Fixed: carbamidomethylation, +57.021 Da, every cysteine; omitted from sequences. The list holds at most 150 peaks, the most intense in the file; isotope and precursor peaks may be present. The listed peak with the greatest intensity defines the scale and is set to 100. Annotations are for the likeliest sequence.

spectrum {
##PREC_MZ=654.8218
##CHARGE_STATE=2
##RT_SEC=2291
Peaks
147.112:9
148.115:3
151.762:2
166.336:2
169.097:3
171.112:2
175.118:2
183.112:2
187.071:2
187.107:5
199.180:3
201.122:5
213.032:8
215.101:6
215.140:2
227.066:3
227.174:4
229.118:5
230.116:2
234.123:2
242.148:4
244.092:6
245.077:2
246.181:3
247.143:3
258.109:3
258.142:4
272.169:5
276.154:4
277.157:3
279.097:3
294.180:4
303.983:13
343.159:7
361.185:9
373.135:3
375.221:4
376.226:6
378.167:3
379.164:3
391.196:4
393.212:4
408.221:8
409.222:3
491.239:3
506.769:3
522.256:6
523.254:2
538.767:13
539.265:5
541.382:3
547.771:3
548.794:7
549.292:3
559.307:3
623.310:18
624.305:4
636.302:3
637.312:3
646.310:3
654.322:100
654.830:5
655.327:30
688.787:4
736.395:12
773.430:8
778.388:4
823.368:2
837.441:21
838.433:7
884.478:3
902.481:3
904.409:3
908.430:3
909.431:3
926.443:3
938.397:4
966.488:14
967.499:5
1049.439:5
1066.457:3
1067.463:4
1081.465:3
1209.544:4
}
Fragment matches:
mz,ion
147.112,y1
187.107,a2
215.101,b2
246.181,y2
343.159,b3
373.135,DQE internal
393.212,y3
522.256,y4
538.767,y9-H2O++
539.265,y9-H2O++ isotope
547.771,y9++
559.307,y5-CH4SO
623.310,y5
646.310,prec-NH3++
736.395,y6
837.441,y7
902.481,y8-CH4SO
966.488,y8
967.499,y8 isotope
1209.544,y10
ID: VDQETLTEM(ox)VK
How sure: 0.99
Molecular formula: C54H93N13O22S | Theoretical neutral mass: 1307.6279 Da | Bonds covered: 10 of 10 | Protein match: LanC-like protein 2 (LANCL2, A0AAF6DMH4) | Taxon: Bos taurus | Measured neutral mass: 1307.629 Da | Residues whose order the peaks leave open: none

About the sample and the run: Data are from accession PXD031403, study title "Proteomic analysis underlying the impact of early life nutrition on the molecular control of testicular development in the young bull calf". Organism(s): Bos taurus. Sample conditions: material: testes parenchyma. Proteins were proteolysed with trypsin. Tandem mass spectra were obtained on Q Exactive by means of HCD fragmentation.